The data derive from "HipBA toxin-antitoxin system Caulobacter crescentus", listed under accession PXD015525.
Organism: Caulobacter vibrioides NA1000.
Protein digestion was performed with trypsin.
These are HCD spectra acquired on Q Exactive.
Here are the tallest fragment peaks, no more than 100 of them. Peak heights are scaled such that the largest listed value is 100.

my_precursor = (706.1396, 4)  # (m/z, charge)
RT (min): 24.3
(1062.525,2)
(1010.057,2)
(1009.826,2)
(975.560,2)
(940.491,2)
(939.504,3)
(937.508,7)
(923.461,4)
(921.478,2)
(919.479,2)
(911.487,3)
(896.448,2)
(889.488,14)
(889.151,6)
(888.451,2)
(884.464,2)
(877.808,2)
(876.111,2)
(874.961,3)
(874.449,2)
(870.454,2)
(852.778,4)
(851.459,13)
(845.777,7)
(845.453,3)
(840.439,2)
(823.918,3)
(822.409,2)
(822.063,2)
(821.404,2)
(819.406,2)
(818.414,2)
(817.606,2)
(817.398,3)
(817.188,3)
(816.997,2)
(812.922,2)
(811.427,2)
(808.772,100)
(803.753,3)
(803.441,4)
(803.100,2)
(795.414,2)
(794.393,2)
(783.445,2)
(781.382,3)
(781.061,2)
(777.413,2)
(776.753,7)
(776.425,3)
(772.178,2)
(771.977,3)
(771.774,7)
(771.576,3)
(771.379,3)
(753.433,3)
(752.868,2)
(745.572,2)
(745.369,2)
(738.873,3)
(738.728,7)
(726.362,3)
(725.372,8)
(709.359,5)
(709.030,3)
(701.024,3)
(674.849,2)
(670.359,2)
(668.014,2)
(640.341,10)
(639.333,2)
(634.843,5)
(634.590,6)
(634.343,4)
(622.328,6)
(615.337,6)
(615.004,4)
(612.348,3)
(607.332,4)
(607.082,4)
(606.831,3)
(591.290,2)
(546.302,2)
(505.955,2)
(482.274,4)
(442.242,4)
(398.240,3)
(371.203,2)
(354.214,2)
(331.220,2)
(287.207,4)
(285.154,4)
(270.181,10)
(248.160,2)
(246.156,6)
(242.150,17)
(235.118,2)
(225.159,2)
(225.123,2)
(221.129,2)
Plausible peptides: {"GVLQPILVRPSPDTAGEYQIVAGERR": "very high"}
Formula: C124H205N37O38; Intensity explained: 44%; Species: Caulobacter vibrioides; Measured neutral mass: 2820.529 Da; Order not fixed by the main ion series: G1-V2, P10-D13, G16-E17, Y18-E24
Matched peaks:
- 270.181: b3
- 331.220: y2
- 398.240: b4
- 546.302: y9++
- 639.333: y11++
- 668.014: y18+++
- 670.359: y6-NH3
- 674.849: y12++
- 701.024: y19+++
- 725.372: y13++
- 738.728: y20+++
- 776.425: y21+++
- 776.753: y21+++ isotope
- 783.445: y7-NH3
- 808.772: y22+++
- 822.409: y15-H2O++
- 851.459: y23+++
- 889.151: y24+++
- 889.488: y24+++ isotope
- 923.461: y17++